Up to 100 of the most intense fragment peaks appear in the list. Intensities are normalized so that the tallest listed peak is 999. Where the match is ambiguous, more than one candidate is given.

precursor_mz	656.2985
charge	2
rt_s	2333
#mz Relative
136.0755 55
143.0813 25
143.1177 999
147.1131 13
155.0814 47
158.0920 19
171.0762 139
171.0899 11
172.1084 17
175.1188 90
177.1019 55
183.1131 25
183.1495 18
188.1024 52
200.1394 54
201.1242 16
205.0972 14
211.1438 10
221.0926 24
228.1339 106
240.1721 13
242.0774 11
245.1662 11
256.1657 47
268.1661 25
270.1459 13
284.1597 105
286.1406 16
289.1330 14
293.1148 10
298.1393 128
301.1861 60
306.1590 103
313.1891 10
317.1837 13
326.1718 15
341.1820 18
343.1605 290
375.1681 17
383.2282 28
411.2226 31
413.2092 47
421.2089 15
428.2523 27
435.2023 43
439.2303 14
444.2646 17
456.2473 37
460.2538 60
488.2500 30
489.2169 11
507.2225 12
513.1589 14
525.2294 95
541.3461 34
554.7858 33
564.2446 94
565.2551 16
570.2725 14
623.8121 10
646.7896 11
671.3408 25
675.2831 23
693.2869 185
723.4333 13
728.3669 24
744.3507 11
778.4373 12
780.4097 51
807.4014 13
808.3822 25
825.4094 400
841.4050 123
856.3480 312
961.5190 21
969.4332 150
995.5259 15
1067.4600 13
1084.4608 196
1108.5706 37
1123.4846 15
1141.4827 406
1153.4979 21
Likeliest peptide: (+57.02)-LGDLYEEEMR
Confidence: likely
Runners-up: none in contention
Observed mass: 1310.582 Da
Annotated peaks: immonium Y at 136.0755; a1 at 143.1177; y1-17 at 158.0920; y1 at 175.1188; a2 at 200.1394; b2 at 228.1339; internal GDL at 286.1406; y2-17 at 289.1330; internal YE at 293.1148; y2 at 306.1590; b3 at 343.1605; a4 at 428.2523; y3 at 435.2023; b4 at 456.2473; y4 at 564.2446; y5 at 693.2869; y6 at 856.3480; y7 at 969.4332; y8 at 1084.4608; y9 at 1141.4827

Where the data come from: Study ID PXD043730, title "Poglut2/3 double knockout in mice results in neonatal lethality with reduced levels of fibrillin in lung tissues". The biological material was derived from Mus musculus. For digestion, trypsin was used. MS/MS on Q Exactive, fragmentation by HCD.